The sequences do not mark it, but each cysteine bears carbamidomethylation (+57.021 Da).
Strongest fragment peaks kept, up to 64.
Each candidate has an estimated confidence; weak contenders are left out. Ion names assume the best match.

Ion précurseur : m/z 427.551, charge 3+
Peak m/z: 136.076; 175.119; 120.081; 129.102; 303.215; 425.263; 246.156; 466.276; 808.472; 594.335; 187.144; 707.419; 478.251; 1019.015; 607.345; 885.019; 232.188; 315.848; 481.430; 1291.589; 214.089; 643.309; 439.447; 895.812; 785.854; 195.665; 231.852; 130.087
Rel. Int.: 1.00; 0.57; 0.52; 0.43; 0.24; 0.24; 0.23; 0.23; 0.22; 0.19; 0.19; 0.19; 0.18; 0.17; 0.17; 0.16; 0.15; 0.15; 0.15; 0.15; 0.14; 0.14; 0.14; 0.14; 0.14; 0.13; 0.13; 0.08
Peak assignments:
- y1 +R, 175.119
- y2 +K, 303.215
- y3 +Y, 466.276
- y4 +Q, 594.335
- y5 +L, 707.419
- y6 +T, 808.472
- y7^3 +H, 315.848
- Imm-Y, 136.076
Assignment: DGYHTLQYKR [99%]
Mods: none; Monoisotopic mass: 1279.6309 Da; Protein: Disks large-associated protein 1 (Dlgap1, Q9D415); Organism: Mus musculus

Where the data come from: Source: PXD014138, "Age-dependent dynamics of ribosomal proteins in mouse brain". Sample species: Mus musculus. The study examines how ribosomal protein composition changes with age in mouse brain tissues (cerebellum, hippocampus, cortex) compared with liver. Monosomes and polysomes were isolated at juvenile, young adult and mature adult ages and their proteins quantified by LC-MS/MS. Only one run is present, which appears to be a spectral library acquisition. Recorded for this sample: strain: CD-1 IGS. The proteins underwent trypsin digestion. Measurements were performed with Orbitrap Fusion as the instrument.